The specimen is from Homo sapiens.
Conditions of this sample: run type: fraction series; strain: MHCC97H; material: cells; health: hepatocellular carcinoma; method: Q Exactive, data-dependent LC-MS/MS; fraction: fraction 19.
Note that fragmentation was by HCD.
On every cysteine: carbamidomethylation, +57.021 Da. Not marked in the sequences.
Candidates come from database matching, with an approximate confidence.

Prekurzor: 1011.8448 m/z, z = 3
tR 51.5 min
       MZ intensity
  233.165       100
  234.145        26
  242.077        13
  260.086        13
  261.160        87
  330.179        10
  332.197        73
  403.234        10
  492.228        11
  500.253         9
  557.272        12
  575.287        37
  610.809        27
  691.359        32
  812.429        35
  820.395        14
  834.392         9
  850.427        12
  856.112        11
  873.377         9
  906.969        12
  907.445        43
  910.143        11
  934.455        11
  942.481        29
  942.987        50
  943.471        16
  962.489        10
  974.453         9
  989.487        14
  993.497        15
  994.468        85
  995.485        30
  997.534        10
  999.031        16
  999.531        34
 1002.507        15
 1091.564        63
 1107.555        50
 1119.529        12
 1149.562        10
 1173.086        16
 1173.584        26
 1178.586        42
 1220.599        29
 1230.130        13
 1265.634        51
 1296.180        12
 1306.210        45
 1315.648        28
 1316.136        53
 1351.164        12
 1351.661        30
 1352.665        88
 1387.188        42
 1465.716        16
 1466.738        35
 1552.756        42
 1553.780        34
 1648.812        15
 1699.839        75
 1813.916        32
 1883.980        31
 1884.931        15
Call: FLAAGNNYGQIAIFSLSSALSSEAKEESK selected as M+1
Est. probability: 0.90
Molecular formula: C134H210N34O46
Theoretical neutral mass: 3031.5138 Da
Matched intensity: 69%
Precursor neutral mass: 3032.513 Da (M+1 peak)
Annotation: 233.165 a2+, 234.145 y2+, 261.160 b2+, 332.197 b3+, 403.234 b4+, 492.228 y4+, 557.272 b6-NH3+, 691.359 y6+, 820.395 y7+, 834.392 b8-NH3+, 850.427 y16++, 906.969 y17++, 907.445 y8+, 942.481 y18++, 942.987 y18++ isotope, 962.489 y28+++, 994.468 y9+, 999.031 y19++, 999.531 y19++ isotope, 1091.564 y21++, 1107.555 y10+, 1149.562 b11+, 1173.086 y22++, 1173.584 y22++ isotope, 1178.586 y11+, 1220.599 b12+, 1230.130 y23++, 1265.634 y12+, 1315.648 y25++, 1351.164 y26++, 1351.661 y26++ isotope, 1352.665 y13+, 1465.716 y14+, 1552.756 y15+, 1699.839 y16+, 1883.980 y18+